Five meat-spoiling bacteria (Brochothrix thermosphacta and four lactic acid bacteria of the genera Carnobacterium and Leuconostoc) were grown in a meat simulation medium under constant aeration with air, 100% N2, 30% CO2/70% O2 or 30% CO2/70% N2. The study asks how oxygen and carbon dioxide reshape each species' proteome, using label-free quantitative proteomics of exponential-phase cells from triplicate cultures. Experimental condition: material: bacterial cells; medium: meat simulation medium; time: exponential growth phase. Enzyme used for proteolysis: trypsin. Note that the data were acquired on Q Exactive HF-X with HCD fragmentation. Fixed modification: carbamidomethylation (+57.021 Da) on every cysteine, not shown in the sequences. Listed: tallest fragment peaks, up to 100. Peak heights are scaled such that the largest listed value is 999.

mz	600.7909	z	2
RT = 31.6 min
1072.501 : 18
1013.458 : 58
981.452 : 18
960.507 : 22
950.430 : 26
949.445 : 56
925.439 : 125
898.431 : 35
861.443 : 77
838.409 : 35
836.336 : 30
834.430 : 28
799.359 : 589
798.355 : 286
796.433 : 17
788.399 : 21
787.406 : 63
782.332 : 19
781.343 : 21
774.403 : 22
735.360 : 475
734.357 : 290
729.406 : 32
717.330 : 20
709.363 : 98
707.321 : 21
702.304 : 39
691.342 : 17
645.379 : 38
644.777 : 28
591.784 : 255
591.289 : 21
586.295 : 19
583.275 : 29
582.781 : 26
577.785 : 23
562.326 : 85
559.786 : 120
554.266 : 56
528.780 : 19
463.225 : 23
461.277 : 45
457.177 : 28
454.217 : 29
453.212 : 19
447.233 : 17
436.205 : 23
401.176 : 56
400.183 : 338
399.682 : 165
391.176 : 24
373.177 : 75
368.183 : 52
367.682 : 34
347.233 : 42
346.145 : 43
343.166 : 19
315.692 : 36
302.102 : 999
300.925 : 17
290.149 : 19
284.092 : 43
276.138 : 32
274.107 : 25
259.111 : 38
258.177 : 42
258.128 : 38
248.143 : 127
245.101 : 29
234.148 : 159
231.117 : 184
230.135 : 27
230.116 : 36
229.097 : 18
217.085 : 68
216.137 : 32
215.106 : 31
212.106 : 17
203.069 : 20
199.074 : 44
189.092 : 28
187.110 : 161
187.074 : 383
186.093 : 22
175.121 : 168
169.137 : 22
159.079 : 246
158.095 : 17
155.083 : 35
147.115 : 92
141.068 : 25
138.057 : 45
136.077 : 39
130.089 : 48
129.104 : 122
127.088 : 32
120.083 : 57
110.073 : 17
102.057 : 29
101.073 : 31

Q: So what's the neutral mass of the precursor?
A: It is 1199.567 Da, since (m/z − 1.00728) × 2 gives that value.

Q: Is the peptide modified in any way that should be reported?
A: Yes, the peptide bears oxidation on M5.

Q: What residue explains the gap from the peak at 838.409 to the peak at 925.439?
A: The match is serine (S): gap 87.030, residue mass 87.032.

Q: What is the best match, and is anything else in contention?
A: QFSEM[Oxidation]TNLSK
Estimated confidence: 0.99

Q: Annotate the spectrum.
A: 101.073 -> a1 | 102.057 -> imm. E | 120.083 -> imm. F | 129.104 -> y1-H2O | 130.089 -> y1-NH3 | 147.115 -> y1 | 216.137 -> y2-H2O | 234.148 -> y2 | 248.143 -> a2 | 258.128 -> b2-H2O | 259.111 -> b2-NH3 | 276.138 -> b2 | 346.145 -> b3-NH3 | 347.233 -> y3 | 454.217 -> y8-H2O++ | 461.277 -> y4 | 463.225 -> y8++ | 562.326 -> y5 | 591.784 -> precursor-H2O++ | 709.363 -> y6 | 774.403 -> y7-CH4SO | 836.336 -> b7-H2O | 838.409 -> y7 | 861.443 -> y8-CH4SO | 925.439 -> y8 | 1072.501 -> y9
Likely interfering peptide: DADVPM[Oxidation]TYDR (2+), giving 175.121 -> y1 | 187.074 -> b2 | 290.149 -> y2 | 302.102 -> b3 | 453.212 -> y3 | 554.266 -> y4 | 798.355 -> y6